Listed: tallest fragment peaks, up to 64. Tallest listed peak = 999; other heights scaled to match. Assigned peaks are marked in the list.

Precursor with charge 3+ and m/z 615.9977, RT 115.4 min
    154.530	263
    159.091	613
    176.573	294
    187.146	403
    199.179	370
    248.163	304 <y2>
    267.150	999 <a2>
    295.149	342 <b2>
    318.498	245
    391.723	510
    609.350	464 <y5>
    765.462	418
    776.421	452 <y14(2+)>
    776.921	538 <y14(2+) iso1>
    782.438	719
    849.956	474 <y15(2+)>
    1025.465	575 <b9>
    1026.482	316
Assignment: FFSEREASAVLFTITK, probability 0.90
Chemical formula: C86H132N20O25; Calculated monoisotopic mass: 1844.9672 Da; Precursor error: +2.2 ppm; Bond coverage: 5 of 15; From protein: Ribosomal protein S6 kinase alpha-3 (Rps6ka3, P18654); Position in protein: 510-525; Order not fixed by the main ion series: S3-A9, V10-L11, F12-I14, T15-K16

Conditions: In terms of species, the sample is from Mus musculus. Cleaved with trypsin. The instrument in this experiment was Orbitrap Exploris 480; ions were fragmented by HCD.